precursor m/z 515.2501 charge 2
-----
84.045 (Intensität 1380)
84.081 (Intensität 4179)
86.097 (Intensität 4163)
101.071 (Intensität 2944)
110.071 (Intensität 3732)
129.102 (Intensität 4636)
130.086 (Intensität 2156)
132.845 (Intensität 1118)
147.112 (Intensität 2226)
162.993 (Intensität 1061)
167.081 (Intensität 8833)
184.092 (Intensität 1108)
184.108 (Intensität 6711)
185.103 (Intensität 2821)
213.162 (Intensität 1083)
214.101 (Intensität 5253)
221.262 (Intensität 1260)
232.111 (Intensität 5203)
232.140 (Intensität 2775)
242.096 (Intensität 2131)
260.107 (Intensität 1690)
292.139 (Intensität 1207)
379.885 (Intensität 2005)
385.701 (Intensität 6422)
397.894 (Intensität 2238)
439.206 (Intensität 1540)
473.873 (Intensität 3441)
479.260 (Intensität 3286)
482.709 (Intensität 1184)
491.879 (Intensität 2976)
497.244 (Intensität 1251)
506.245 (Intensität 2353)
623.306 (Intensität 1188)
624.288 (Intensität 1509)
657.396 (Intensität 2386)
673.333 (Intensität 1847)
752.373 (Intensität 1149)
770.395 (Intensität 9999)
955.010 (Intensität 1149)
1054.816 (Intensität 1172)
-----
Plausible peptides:
1. QMPGHFGQK (confidence 0.99)
Modifications: none | Elemental formula: C45H68N14O12S | Precursor mass error: -0.5 ppm | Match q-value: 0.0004 | Protein's organism: Bacillus atrophaeus | Precursor neutral mass: 1028.486 Da | Stretches of unproven order: Q1-M2, G4-H5, F6-Q8
Peak labels:
- 84.05: imm(Q-NH3)
- 84.08: imm(K-NH3)
- 101.07: a1
- 110.07: imm(H)
- 129.10: y1-H2O
- 130.09: y1-NH3
- 147.11: y1
- 232.11: a2
- 242.10: b2-H2O
- 260.11: b2
- 292.14: internal PGH
- 385.70: y7²⁺
- 439.21: internal PGHF
- 479.26: y4
- 506.25: precursor-H2O²⁺
- 624.29: internal PGHFGQ
- 673.33: y6
- 770.40: y7

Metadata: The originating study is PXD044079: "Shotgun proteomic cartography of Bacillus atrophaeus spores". The sample was obtained from Bacillus atrophaeus ATCC 9372. Conditions of this sample: strain: ATCC 9372; material: spores; extract: SDS-PAGE single band, trypsin digest. Digest: trypsin. Spectra from Q Exactive HF.